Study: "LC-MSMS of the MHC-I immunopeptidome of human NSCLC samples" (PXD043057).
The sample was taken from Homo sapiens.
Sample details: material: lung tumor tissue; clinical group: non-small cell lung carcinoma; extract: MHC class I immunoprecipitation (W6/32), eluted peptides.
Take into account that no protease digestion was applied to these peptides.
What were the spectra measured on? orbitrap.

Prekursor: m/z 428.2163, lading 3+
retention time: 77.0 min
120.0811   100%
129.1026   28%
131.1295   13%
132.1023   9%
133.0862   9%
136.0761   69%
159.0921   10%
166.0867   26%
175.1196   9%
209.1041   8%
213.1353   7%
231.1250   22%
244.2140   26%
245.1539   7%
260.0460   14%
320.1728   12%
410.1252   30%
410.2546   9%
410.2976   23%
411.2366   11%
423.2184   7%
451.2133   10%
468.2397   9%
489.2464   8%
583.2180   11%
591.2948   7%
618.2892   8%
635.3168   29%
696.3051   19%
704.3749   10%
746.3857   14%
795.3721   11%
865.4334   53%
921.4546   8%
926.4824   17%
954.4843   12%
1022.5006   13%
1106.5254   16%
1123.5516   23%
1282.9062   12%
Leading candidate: RYMQWRETI
Conf.: high, 99%
Runners-up: none in contention
Molecular formula: C57H87N17O15S | Theoretical neutral mass: 1281.6288 Da | Explained intensity: 18% | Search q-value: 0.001 | Source protein: Inositol-trisphosphate 3-kinase B (ITPKB, P27987) | Protein positions: 795-803 | Taxon: Homo sapiens | Stretches of unproven order: R1-Y2, W5-R6, E7-T8
Fragment ions:
136.0761: imm(Y)
320.1728: b2+
451.2133: b3+
704.3749: y5+
159.0921: imm(W)
132.1023: y1+
921.4546: b6+
423.2184: a3+